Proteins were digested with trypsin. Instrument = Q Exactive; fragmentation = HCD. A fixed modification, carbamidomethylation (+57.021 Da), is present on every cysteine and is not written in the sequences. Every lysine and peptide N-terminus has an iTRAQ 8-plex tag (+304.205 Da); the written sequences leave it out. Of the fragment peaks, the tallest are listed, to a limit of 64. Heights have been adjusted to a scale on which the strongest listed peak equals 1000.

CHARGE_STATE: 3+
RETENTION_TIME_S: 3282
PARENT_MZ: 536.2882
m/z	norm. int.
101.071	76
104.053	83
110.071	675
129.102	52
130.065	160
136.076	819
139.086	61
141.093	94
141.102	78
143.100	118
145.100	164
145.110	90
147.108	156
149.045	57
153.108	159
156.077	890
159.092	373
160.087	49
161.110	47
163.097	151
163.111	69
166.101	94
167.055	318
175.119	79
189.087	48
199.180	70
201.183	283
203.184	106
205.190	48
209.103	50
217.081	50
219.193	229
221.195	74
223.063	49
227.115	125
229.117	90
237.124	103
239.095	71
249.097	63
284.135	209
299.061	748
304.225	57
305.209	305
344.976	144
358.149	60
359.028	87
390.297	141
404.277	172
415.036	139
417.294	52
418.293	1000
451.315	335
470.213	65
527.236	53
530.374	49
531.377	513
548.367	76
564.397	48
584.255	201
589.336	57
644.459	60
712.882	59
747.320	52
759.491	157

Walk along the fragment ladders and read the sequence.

The uncharged mass of the precursor at m/z 536.2882 (3+) is 1605.843 Da.

y ions in order from the C-terminus, measured from water plus a proton (19.018):
y1 156.077: +137.059 = H
y2 227.115: +71.038 = A
y3 284.135: +57.020 = G
y4 470.213: +186.078 = W
y5 527.236: +57.023 = G
y6 584.255: +57.019 = G
y7 747.320: +163.065 = Y
Intact peptide (MH+) less the final y ion: 859.53 = an unread stretch

Stepping through the b ions from the N-terminus, beginning from a proton (1.007):
b1 418.293: +417.286 = L/I with the terminal +304.21
b2 531.377: +113.084 = L/I
b3 644.459: +113.082 = L/I
b4 759.491: +115.032 = D

Between the cleavages of b 759.491 and y 747.320, by the precursor mass: 101.05 = T

The peptide matched here is IIIDTYGGWGAH; its mass is calculated as 1605.846 Da. The mass differences alone cannot distinguish L from I.

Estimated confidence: near certain, 99%
Annotation:
156.08 → y1
227.12 → y2
284.14 → y3
470.21 → y4
527.24 → y5
584.26 → y6
747.32 → y7
418.29 → b1
531.38 → b2
644.46 → b3
759.49 → b4
209.10 → y2-H2O
390.30 → a1
189.09 → internal DT-CO
217.08 → internal DT
229.12 → internal ID
358.15 → internal GGWG
110.07 → immonium H
136.08 → immonium Y
159.09 → immonium W
305.21 → whole tag